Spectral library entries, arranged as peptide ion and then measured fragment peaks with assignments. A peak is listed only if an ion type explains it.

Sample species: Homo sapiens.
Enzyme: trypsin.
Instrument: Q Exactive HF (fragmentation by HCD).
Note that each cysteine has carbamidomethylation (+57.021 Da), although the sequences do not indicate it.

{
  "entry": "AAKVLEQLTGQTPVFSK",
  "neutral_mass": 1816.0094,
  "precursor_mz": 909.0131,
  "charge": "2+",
  "peakList": [[129.103,999,"y1-18"],[147.113,84,"y1"],[200.139,92,"internal-AK"],[234.144,271,"y2"],[271.176,223,"b3"],[342.248,82,"a4"],[344.198,61,"internal-PVF"],[352.235,175,"b4-18"],[370.244,634,"b4"],[381.212,398,"y3"],[483.329,243,"b5"],[559.329,87,"y5-18"],[577.336,787,"y5"],[678.380,171,"y6"],[740.435,104,"b7"],[806.428,67,"y7"],[837.977,95,"y15^2+"],[853.508,158,"b8"],[863.465,345,"y8"],[900.500,110,"prec-17^2+"],[954.546,95,"b9"],[964.512,552,"y9"],[1077.598,301,"y10"],[1188.626,78,"y11-17"],[1205.653,259,"y11"],[1222.698,65,"b12-18"],[1240.685,142,"b12"],[1316.666,104,"y12-18"],[1334.687,349,"y12"],[1447.787,461,"y13"],[1546.849,120,"y14"]]
}
ID confidence: secure